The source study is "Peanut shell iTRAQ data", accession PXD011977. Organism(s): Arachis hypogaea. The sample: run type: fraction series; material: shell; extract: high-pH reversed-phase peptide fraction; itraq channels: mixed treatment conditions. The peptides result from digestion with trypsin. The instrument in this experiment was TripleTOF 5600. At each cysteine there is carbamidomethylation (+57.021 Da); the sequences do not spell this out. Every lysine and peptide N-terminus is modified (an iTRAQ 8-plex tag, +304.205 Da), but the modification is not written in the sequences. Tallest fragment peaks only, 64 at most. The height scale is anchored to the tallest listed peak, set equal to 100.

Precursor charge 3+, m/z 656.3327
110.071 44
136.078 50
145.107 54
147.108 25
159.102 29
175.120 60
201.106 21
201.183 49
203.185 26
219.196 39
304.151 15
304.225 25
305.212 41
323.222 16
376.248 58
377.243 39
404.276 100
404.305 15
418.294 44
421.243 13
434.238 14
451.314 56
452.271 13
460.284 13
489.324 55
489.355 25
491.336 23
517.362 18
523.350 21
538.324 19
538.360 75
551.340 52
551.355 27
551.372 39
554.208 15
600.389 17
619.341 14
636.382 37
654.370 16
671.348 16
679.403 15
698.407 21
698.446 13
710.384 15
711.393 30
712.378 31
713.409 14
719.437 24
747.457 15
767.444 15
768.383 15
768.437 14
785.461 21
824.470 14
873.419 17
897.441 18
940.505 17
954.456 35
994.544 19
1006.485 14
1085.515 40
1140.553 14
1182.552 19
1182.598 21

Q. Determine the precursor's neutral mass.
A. (m/z − 1.00728) × 3 = 1965.976 Da.

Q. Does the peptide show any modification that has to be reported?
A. Modifications to report: none.

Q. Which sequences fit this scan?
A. VFFSPMGEDDHLLR
Match probability: 0.99

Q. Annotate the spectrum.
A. 404.276 b1, 175.120 y1, 110.071 imm H, 305.212 cleaved tag, 1085.515 y9, 954.456 y8, 551.355 b2, 785.461 b4, 698.407 b3, 523.350 a2, 1182.552 y10, 897.441 y7, 767.444 b4-H2O

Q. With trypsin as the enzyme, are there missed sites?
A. Count: 0.

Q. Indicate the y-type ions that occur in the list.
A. y1, y7, y8, y9 and y10.

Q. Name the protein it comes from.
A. Cellulose synthase-like protein (Ahy_B09g094489, A0A444XBX0), residues 171 to 184.